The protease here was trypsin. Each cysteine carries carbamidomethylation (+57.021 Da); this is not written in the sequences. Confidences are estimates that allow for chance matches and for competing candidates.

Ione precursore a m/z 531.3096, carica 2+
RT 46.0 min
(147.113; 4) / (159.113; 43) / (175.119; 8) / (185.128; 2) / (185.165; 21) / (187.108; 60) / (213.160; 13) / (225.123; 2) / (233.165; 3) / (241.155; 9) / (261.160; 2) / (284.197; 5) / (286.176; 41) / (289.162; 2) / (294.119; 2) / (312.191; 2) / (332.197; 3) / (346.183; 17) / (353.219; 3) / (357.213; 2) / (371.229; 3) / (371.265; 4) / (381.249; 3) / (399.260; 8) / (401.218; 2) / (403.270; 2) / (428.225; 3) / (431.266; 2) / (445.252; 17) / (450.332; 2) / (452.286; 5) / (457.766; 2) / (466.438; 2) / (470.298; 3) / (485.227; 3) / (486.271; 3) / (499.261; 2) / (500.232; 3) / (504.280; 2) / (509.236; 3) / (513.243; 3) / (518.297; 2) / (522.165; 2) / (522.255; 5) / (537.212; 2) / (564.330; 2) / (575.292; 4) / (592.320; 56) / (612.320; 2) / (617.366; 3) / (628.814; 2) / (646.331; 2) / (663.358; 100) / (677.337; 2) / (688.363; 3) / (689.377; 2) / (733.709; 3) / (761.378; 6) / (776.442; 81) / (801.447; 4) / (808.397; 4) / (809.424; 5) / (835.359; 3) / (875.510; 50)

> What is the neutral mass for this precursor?
M = (m/z − 1.00728) × 2 = 1060.605 Da.

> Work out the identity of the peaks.
663.358 y6 | 776.442 y7 | 187.108 b2 | 592.320 y5 | 875.510 y8 | 159.113 a2 | 286.176 b3 | 185.165 int(VI-CO) | 346.183 y3 | 445.252 y4 | 213.160 int(VI) | 399.260 b4 | 175.119 y1 | 452.286 b5-H2O | 284.197 int(VIA) | 371.265 a4 | 575.292 y5-NH3 | 332.197 int(IAF) | 381.249 b4-H2O | 470.298 b5 | 617.366 b6 | 428.225 y4-NH3 | 185.128 int(IA) | 289.162 y2 | 431.266 int(VIAF) | 646.331 y6-NH3

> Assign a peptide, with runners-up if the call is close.
SVVIAFVGNR (0.99)